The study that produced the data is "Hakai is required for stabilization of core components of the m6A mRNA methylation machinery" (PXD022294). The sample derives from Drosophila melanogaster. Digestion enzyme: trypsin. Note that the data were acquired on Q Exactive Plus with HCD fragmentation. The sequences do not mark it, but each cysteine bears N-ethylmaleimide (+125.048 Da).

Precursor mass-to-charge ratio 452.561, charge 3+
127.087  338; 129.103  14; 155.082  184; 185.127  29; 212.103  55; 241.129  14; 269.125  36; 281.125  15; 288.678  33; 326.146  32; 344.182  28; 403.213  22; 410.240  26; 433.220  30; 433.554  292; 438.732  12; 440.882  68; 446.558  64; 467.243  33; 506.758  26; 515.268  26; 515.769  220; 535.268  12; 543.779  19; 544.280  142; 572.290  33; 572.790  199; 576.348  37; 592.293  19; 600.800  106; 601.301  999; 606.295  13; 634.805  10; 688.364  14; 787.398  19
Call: GPGGGPGAGGDR[Label:13C(6)15N(4)]PQR[Label:13C(6)15N(4)]
Conf.: near certain, 99%
Other candidates: nothing close
Formula: C41[13C]12H86N14[15N]8O19; Theoretical neutral mass: 1354.6605 Da; Residues the ladder does not order: G9-D11, P13-Q14
Fragment matches: y1 +R[Label:13C(6)15N(4)] (185.127); y3 +PQ (410.240); y4 +R[Label:13C(6)15N(4)] (576.348); y4 2+ (288.678); y7 2+ +GGD (403.213); y8 2+ +A (438.732); y9 2+ +G (467.243); y10 2+ +P (515.769); y11 2+ +G (544.280); y12 2+ +G (572.790); y13 2+ +G (601.301); y14 3+ +P (433.554); b2 +GP (155.082); b3 +G (212.103); b4 +G (269.125); b5 +G (326.146); y13-H2O 2+ (592.293); a2 (127.087); a4 (241.129); prec-H2O 3+ (446.558)